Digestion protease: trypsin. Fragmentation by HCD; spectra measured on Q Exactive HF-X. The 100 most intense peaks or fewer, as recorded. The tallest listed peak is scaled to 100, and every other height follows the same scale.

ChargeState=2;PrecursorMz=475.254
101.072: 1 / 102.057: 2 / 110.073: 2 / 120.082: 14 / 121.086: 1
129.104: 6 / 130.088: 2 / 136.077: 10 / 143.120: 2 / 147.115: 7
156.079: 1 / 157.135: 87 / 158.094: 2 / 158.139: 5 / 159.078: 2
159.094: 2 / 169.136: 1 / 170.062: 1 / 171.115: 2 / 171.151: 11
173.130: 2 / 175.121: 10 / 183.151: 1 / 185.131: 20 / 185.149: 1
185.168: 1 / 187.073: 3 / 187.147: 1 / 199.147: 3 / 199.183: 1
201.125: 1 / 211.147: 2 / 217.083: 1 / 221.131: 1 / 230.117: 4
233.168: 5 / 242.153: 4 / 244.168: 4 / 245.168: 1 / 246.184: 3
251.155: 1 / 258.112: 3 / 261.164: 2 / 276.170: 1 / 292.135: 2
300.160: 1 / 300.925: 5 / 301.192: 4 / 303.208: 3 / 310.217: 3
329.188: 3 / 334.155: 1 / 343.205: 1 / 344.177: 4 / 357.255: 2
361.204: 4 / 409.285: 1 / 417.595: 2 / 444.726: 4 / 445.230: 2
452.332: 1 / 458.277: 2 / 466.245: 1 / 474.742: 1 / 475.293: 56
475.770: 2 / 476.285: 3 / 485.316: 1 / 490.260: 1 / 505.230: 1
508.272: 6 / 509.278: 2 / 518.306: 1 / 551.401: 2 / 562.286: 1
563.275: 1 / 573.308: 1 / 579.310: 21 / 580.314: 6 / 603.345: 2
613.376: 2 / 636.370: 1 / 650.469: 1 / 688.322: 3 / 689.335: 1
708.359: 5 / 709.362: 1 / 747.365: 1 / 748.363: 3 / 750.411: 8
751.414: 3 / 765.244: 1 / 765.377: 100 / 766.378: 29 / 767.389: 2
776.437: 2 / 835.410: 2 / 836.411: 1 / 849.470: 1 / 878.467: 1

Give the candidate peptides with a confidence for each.
AIGEAFWR, probability 0.99

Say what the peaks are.
y6+ 765.38, a2+ 157.14, y6+ 13C 766.38, y4+ 579.31, b2+ 185.13, Imm-F 120.08, y1+ 175.12, y3+ 508.27, y4+ 13C 580.31, y5+ 708.36, a2+ 13C 158.14, b3+ 242.15, y2-NH3+ 344.18, y2+ 361.20, int GE 187.07, int GEA 258.11, Imm-W 159.09, int IG 171.12, Imm-E 102.06, int GE-CO 159.08, y1-NH3+ 158.09, y3+ 13C 509.28, int IG-CO 143.12, y7+ 878.47, y6-H2O+ 747.37, y5+ 13C 709.36, Imm-F 13C 121.09, y4-NH3+ 562.29, y3-H2O+ 490.26, parent-H2O++ 466.25, int IGE 300.16

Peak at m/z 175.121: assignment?
It is y1+ at m/z 175.121: the last residue (R), charge 1+.

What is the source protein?
3-oxoacyl-[acyl-carrier-protein] synthase 2 (fabF, A0AB35FXD6, Leuconostoc gelidum), residues 176 to 183 (shared; other genes: 1).

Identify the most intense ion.
m/z 765.377 is identified as y6+, representing the last 6 residues (GEAFWR), charge 1+.